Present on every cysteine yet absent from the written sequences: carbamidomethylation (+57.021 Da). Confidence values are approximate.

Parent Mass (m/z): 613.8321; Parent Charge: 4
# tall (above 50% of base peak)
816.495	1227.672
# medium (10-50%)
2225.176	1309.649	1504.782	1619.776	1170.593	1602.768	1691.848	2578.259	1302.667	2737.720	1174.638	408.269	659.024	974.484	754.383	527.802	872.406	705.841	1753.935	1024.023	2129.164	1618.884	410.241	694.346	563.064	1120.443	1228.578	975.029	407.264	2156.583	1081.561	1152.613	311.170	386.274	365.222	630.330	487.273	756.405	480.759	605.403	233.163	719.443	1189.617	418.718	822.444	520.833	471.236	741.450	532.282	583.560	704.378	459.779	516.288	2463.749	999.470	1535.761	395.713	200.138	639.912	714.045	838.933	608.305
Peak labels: {"a2": 200.138, "internal-PNV": 311.170, "y3": 407.264, "internal-PNVV": 410.241, "internal-HVHL": 487.273, "y9²⁺": 527.802, "y5": 605.403, "internal-PHHVH": 608.305, "y6": 719.443, "y7": 816.495, "y12": 1504.782, "b12": 1535.761, "b13-NH3": 1619.776, "y18": 2225.176}
Call: NLPHHVHLTWYHTPNVVFIK 90%
Theoretical neutral mass: 2451.2964 Da | Precursor mass error: +1.2 ppm | Bonds covered: 8 of 19 | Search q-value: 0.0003 | From protein: Pre-mRNA-processing-splicing factor 8 (Prpf8, Q99PV0) | Specificity: one end was not made by the enzyme | Stretches of unproven order: N1-L2, P3-L8, T9-Y11, F18-K20

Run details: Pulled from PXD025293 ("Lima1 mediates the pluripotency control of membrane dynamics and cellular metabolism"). Sample from Mus musculus. Proximity-biotinylated lysates (1 mg) digested with LysC/trypsin; biotinylated peptides enriched with anti-biotin antibody beads; C18 Stage tips; nanoElute C18 90 min gradient; timsTOF Pro positive mode PASEF. Conditions of this sample: treatment: proximity-dependent biotinylation of Lima1 interactors; extract: anti-biotin antibody enrichment of biotinylated peptides. Protease for the digest: trypsin. Mass spectrometer: timsTOF Pro. Peaks come from MaxQuant's processed lists, in which most multiply charged fragments are given as 1+.